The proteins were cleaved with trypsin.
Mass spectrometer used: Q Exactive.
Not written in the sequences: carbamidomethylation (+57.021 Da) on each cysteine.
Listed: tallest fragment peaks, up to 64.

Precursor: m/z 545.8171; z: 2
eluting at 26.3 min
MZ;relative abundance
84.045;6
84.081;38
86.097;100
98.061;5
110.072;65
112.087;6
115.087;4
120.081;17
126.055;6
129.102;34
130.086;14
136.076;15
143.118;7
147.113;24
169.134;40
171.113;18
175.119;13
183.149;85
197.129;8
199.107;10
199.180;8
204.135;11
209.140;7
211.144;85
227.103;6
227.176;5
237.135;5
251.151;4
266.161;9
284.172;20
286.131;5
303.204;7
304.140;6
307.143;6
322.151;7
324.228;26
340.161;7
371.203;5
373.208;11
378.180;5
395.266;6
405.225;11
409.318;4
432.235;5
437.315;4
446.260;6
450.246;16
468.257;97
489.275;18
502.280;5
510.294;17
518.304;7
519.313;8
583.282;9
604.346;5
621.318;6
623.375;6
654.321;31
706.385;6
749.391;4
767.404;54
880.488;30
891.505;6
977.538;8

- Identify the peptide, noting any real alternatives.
    IPLLADPSHK - confident

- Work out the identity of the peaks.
  86.10	immonium L/I
468.26	y(4)
183.15	a(2)
211.14	b(2)
110.07	immonium H
767.40	y(7)
84.08	immonium K-NH3
129.10	y(1)-H2O
654.32	y(6)
880.49	y(8)
324.23	b(3)
147.11	y(1)
284.17	y(2)
489.28	y(9)²⁺
510.29	int. PLLAD
450.25	y(4)-H2O
130.09	y(1)-NH3
583.28	y(5)
266.16	y(2)-H2O
199.18	int. LL-CO
977.54	y(9)
322.15	int. PSH
395.27	int. PLLA
304.14	int. PSH-H2O
623.38	b(6)
227.18	int. LL
432.24	y(8)-NH3²⁺
371.20	y(3)
437.32	b(4)
409.32	a(4)
749.39	y(7)-H2O

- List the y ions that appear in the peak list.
  y1, y2, y3, y4, y5, y6, y7, y8 and y9.

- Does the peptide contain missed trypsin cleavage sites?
  None.